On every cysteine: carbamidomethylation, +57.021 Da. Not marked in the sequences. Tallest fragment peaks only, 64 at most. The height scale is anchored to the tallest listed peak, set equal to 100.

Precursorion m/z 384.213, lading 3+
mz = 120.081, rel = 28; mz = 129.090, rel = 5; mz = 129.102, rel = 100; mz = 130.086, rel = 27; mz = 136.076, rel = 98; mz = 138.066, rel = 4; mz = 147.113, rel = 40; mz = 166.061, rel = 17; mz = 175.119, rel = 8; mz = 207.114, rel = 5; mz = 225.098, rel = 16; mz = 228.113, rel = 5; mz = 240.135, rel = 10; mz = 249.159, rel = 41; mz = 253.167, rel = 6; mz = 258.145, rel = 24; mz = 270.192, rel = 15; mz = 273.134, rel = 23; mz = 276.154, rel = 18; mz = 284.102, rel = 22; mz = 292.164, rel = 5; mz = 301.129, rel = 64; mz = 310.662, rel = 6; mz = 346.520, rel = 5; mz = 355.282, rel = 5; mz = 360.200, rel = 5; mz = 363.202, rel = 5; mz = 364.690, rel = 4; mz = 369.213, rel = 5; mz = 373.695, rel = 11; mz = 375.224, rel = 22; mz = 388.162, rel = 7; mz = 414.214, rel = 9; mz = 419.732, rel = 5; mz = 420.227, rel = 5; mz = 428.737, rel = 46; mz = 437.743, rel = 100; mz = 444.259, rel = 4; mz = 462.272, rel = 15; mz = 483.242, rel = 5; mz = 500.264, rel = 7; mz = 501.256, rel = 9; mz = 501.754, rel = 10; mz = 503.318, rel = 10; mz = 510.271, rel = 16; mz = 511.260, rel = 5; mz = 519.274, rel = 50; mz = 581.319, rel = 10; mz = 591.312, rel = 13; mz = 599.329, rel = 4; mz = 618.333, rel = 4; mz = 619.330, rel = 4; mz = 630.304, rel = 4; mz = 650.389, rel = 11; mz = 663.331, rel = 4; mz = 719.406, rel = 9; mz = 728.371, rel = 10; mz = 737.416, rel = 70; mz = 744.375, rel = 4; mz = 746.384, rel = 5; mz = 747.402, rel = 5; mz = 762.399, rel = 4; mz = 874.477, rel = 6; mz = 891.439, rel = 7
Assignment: LYHSFKVEK
Chance of being right: 99%
Elemental formula: C55H83N13O14
Monoisotopic mass: 1149.6182 Da
Matched intensity: 78%
Backbone bonds with an ion: 8 of 8
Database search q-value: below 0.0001
Observed mass: 1149.617 Da
Residues the ladder does not order: none
Explained peaks:
  120.081 F immonium
  129.102 y1-H2O
  130.086 y1-NH3
  136.076 Y immonium
  147.113 y1
  225.098 internal HS
  249.159 a2
  258.145 y2-H2O
  273.134 internal YH-CO
  276.154 y2
  292.164 y7 3+
  301.129 internal YH
  346.520 y8 3+
  363.202 internal SFK
  369.213 y6 2+
  375.224 y3
  388.162 internal YHS
  414.214 b3
  428.737 y7-H2O 2+
  437.743 y7 2+
  462.272 internal SFKV
  500.264 internal HSFK
  503.318 y4
  510.271 y8-H2O 2+
  519.274 y8 2+
  630.304 b5-H2O
  650.389 y5
  719.406 y6-H2O
  737.416 y6
  874.477 y7

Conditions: The biological source of the sample is Dicentrarchus labrax. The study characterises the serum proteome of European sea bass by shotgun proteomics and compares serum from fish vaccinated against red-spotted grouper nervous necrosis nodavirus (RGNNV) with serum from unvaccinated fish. Serum proteins run briefly into SDS-PAGE, excised as a single band, trypsin digested; peptides separated by reverse-phase nanoLC (Vanquish Neo) and analysed label-free on an Orbitrap Exploris 480. The proteins underwent trypsin digestion. Run on Orbitrap Exploris 480.